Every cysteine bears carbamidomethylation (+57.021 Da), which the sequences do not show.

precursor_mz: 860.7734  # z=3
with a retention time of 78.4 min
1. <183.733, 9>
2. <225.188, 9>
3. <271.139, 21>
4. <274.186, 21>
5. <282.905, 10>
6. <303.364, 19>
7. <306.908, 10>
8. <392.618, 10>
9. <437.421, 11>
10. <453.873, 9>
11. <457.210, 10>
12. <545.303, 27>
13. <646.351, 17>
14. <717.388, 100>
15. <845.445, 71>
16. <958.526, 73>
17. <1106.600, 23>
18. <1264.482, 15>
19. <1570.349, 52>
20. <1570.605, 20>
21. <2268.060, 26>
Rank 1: VGNIEDITSIGSTTSFLQATAAEVR [0.90]
Theoretical neutral mass: 2579.3079 Da | Intensity explained: 59% | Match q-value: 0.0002 | Protein: V-type proton ATPase subunit H (A0A5K4F3X0) | Location: 8-32 | Taxon: Schistosoma mansoni | Precursor neutral mass: 2579.298 Da | Residues the ladder does not order: V1-N3, I4-F16, A21-E23, V24-R25
Annotation: {"271.139": "b3", "274.186": "y2", "545.303": "y5", "646.351": "y6", "717.388": "y7", "845.445": "y8", "958.526": "y9"}

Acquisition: Species of origin: Schistosoma mansoni. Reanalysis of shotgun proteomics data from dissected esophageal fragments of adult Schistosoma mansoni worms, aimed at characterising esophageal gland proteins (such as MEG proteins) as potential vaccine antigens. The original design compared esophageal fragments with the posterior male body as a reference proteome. Conditions of this sample: material: esophageal fragment of adult worm; time: adult, 45 days after mouse infection. The proteins underwent trypsin digestion. What were the spectra measured on? Q Exactive HF.